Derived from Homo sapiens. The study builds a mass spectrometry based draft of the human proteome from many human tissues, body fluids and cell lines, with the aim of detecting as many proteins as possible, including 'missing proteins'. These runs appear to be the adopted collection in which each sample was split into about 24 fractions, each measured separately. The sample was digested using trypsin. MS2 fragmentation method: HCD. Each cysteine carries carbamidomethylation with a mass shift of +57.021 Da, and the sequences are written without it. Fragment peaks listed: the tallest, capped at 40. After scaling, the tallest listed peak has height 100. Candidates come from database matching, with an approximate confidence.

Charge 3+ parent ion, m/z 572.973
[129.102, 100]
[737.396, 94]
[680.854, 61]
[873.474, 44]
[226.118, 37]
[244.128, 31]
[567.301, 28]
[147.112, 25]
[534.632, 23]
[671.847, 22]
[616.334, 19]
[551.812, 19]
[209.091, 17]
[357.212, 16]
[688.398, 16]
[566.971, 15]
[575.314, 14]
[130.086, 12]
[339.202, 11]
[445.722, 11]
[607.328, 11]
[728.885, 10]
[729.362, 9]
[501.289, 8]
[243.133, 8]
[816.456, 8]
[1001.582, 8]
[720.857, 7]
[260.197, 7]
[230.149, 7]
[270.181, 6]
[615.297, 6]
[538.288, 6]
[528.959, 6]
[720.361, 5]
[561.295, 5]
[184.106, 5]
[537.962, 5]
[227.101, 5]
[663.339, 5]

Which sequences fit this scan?
DKLEETKGQINNSIK
Estimated probability: 99%

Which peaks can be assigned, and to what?
147.112 is y1; 260.197 is y2; 575.314 is y5; 688.398 is y6; 816.456 is y7; 873.474 is y8; 501.289 is y9++; 551.812 is y10++; 616.334 is y11++; 680.854 is y12++; 737.396 is y13++; 534.632 is y14+++; 244.128 is b2; 357.212 is b3; 615.297 is b5; 729.362 is b13++; 129.102 is y1-H2O; 130.086 is y1-NH3; 607.328 is y11-H2O++; 671.847 is y12-H2O++; 728.885 is y13-NH3++; 226.118 is b2-H2O; 227.101 is b2-NH3; 339.202 is b3-H2O; 720.361 is b13-H2O++; 566.971 is parent-H2O+++; 567.301 is parent-NH3+++; 230.149 is internal TK; 243.133 is internal LE; 720.857 is b13-H2O++ isotope